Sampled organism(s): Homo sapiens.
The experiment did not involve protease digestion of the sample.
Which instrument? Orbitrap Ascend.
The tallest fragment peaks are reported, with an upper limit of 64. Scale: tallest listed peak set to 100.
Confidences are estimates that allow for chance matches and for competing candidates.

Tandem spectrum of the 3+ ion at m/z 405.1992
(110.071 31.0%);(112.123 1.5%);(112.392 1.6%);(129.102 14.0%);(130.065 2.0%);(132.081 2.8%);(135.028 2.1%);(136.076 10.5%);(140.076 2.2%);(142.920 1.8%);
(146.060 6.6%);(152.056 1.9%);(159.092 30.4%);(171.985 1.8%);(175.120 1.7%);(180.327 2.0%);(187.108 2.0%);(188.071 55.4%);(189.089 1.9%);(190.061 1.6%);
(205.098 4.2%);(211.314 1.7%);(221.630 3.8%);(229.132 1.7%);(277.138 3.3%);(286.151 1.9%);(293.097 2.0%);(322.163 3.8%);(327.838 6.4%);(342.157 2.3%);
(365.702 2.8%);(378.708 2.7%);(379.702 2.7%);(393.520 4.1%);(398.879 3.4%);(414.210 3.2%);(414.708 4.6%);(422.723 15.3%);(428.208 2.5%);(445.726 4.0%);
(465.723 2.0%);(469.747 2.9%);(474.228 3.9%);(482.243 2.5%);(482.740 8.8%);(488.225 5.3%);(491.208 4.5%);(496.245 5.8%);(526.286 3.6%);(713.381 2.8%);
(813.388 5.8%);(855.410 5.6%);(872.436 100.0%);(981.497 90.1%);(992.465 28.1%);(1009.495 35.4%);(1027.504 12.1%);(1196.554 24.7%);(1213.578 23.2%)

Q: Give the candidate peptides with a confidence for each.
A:
- RERQSTNHW | 0.99

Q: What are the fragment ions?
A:
mz,ion
205.098,y(1)
342.157,y(2)
286.151,b(2)
221.630,b(3)^2
379.702,b(6)^2
872.436,b(7)
1009.495,b(8)
855.410,b(7)-NH3
428.208,b(7)-NH3^2
992.465,b(8)-NH3
496.245,b(8)-H2O^2
981.497,a(8)
1213.578,prec
189.089,int. ST
414.210,int. ERQ
110.071,H immonium
159.092,W immonium